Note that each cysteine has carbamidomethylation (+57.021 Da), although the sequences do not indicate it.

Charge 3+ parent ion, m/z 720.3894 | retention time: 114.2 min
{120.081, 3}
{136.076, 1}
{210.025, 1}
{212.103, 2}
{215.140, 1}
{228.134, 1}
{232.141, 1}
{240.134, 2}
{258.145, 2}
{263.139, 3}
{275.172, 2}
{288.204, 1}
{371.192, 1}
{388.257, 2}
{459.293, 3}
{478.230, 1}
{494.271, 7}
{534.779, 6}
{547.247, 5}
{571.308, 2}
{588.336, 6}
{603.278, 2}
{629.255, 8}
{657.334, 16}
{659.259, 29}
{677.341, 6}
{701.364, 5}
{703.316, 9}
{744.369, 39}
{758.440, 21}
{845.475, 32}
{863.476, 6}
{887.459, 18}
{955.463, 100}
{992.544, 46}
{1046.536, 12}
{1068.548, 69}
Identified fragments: 275.17: y2, 388.26: y3, 459.29: y4, 588.34: y5, 758.44: y7, 845.48: y8, 992.54: y9, 258.15: b2, 494.27: b4, 657.33: b5, 744.37: b6, 955.46: b8, 478.23: b8 2+, 1068.55: b9, 534.78: b9 2+, 701.36: b12 2+, 571.31: y5-NH3, 240.13: b2-H2O, 212.10: int(PN), 228.13: int(NL), 371.19: int(GIEA), 120.08: imm. F, 136.08: imm. Y
Best match: [+43.0058]-TIVHYSPNLVFSGIEAIQK
Probability: 85%
Formula: C99H155N25O29 | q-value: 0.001 | Protein: Integrin alpha-1 (ITGA1, P56199) | Location: 857-875 | Species: Homo sapiens | Observed mass: 2158.146 Da

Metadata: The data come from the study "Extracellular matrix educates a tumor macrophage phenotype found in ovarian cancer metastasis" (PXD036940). The sample was taken from Homo sapiens. The sample: clinical group: ovarian cancer metastasis; extract: ECM enrichment, urea solubilization, trypsin digest. The digestion used trypsin. MS/MS acquired on Q Exactive.